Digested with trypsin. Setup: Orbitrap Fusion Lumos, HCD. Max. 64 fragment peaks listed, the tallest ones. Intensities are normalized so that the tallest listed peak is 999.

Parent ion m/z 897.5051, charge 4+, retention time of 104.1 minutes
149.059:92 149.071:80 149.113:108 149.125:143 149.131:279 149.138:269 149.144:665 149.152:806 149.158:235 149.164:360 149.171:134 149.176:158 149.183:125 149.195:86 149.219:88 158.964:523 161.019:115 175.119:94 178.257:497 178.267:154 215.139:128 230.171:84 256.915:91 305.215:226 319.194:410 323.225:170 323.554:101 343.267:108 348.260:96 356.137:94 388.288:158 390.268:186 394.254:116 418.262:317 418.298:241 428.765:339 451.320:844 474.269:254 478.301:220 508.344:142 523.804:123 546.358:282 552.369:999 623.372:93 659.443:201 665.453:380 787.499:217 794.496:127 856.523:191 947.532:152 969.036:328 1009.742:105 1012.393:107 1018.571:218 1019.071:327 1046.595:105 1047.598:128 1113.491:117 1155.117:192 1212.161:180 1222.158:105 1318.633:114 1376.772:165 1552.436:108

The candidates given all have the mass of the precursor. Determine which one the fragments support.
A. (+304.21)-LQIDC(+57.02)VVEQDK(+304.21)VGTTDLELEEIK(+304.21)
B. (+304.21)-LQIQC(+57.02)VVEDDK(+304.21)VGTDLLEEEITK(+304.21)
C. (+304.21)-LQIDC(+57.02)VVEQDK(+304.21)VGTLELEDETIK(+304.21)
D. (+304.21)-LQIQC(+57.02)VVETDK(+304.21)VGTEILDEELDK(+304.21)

(B)

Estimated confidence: good, 90%
What each peak is:
305.22,tag ion
418.30,b1
451.32,y1
546.36,b2
552.37,y2
659.44,b3
665.45,y3
787.50,b4
794.50,y4
947.53,b5
969.04,b11 2+
1018.57,b12 2+
1019.07,b12 2+ iso1
1046.60,b6
1047.60,b6 iso1
1155.12,b15 2+